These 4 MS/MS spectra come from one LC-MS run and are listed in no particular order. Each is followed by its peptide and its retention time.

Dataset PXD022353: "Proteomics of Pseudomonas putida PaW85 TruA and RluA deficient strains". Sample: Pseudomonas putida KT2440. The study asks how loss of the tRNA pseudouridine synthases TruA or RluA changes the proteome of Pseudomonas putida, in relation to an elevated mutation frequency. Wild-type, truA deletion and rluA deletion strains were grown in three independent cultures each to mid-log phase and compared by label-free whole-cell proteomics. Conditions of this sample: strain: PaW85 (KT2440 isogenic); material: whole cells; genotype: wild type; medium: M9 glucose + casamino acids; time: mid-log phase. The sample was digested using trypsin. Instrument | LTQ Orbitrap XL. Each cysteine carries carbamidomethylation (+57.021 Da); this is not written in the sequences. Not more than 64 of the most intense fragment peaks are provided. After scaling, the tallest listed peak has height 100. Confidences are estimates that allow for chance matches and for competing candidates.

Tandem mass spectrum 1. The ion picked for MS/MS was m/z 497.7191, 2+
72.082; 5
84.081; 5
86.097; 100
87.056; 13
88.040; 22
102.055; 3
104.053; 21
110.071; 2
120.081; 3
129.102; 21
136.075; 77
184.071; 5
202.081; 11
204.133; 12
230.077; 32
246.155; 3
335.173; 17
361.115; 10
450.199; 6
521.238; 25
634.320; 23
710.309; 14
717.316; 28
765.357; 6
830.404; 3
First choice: NDMLADMGK [high, 99%]
Interpreted peaks: {"y(2)": 204.133, "y(3)": 335.173, "y(4)": 450.199, "y(5)": 521.238, "y(6)": 634.320, "y(7)": 765.357, "b(2)": 230.077, "b(3)": 361.115, "y(1)-H2O": 129.102, "a(1)": 87.056, "a(2)": 202.081, "Imm-K-NH3": 84.081, "Imm-L/I": 86.097, "Imm-D": 88.040, "Imm-M": 104.053}
Eluted at 101.0 min

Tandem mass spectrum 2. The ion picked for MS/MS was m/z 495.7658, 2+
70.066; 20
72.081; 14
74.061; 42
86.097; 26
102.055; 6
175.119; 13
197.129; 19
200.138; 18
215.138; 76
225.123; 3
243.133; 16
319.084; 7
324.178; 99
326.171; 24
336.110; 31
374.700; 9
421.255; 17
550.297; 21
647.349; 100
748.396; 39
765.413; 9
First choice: EITPEFVR [high, 99%]
Interpreted peaks: {"y(1)": 175.119, "y(3)": 421.255, "y(4)": 550.297, "y(5)": 647.349, "y(5)++": 324.178, "y(6)": 748.396, "y(6)++": 374.700, "b(2)": 243.133, "b(2)-H2O": 225.123, "b(3)-H2O": 326.171, "a(1)": 102.055, "a(2)": 215.138, "Imm-P": 70.066, "Imm-V": 72.081, "Imm-T": 74.061, "Imm-L/I": 86.097}
Eluted at 108.4 min

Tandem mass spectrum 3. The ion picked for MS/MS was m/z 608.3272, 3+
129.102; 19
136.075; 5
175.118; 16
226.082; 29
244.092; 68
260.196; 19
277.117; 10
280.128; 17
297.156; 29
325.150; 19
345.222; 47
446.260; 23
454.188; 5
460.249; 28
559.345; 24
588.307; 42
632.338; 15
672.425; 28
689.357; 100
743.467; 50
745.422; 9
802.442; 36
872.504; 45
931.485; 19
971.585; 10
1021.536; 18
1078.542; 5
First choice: FKDQILFEITQDGLR [high, 99%]
Interpreted peaks: {"y(1)": 175.118, "y(3)": 345.222, "y(4)": 460.249, "y(5)": 588.307, "y(6)": 689.357, "y(7)": 802.442, "y(8)": 931.485, "y(9)": 1078.542, "b(5)": 632.338, "b(6)": 745.422, "b(8)": 1021.536, "int DQ": 244.092, "int FE": 277.117}
Eluted at 195.8 min

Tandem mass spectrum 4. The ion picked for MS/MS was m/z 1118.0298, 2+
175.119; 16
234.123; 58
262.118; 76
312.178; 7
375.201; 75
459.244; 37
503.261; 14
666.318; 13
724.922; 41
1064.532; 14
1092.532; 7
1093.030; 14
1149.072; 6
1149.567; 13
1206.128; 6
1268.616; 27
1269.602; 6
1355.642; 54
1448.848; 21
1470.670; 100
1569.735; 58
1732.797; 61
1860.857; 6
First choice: NFLQYVDSGFYNNTIFHR [high, 99%]
Interpreted peaks: {"y(1)": 175.119, "y(2)": 312.178, "y(3)": 459.244, "y(8)": 1064.532, "y(10)": 1268.616, "y(11)": 1355.642, "y(12)": 1470.670, "y(13)": 1569.735, "y(14)": 1732.797, "y(15)": 1860.857, "b(2)": 262.118, "b(3)": 375.201, "b(4)": 503.261, "b(5)": 666.318, "a(2)": 234.123}
Eluted at 227.8 min